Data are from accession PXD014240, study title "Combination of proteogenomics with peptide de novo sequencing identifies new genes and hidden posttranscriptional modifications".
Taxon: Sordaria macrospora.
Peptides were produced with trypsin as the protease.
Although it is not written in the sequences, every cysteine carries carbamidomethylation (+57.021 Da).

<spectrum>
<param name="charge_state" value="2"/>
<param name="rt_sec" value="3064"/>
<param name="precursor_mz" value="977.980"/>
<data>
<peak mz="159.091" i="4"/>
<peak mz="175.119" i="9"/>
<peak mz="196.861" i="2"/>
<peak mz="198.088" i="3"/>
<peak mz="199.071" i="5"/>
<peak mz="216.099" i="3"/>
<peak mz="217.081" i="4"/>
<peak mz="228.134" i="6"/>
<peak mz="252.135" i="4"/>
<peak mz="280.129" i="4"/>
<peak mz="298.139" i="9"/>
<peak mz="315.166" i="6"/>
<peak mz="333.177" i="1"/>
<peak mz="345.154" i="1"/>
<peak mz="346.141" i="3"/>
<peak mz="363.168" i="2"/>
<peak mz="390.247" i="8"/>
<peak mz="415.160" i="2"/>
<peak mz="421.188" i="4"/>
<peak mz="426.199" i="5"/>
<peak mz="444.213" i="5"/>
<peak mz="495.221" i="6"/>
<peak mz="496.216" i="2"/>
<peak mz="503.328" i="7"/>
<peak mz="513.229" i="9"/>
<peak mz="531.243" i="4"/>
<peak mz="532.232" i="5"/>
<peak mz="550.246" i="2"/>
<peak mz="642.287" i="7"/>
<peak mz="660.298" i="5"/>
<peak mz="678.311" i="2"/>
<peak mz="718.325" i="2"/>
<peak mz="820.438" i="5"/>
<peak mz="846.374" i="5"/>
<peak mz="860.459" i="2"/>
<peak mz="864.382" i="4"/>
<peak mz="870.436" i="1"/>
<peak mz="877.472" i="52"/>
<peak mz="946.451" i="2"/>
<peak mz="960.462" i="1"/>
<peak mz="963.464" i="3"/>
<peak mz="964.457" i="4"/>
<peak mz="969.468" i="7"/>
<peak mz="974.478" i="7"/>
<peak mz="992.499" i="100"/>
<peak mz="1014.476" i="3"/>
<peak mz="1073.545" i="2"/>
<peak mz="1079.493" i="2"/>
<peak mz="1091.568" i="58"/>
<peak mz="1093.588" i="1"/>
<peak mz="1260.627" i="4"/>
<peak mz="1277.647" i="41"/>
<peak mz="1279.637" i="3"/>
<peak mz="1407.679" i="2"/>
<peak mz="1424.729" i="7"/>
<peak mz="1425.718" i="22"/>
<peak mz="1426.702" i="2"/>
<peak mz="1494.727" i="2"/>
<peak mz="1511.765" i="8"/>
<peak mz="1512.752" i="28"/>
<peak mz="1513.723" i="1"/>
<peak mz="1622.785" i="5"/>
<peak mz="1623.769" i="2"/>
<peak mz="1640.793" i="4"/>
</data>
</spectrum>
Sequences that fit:
1) ESVQSFWVNGSTEISKR with an M+1 precursor (90%)
Mods: none
Matched intensity: 32%
Neutral mass: 1953.945 Da (M+1 peak)
Peak annotations:
175.119: y1
390.247: y3
503.328: y4
820.438: y7
877.472: y8
217.081: b2
444.213: b4
531.243: b5
678.311: b6
864.382: b7
963.464: b8
860.459: y8-NH3
974.478: y9-NH3
1073.545: y10-NH3
199.071: b2-H2O
298.139: b3-H2O
426.199: b4-H2O
513.229: b5-H2O
660.298: b6-H2O
846.374: b7-H2O
315.166: internal SVQ
345.154: internal QSF-H2O
363.168: internal QSF
421.188: internal SFW
159.091: imm. W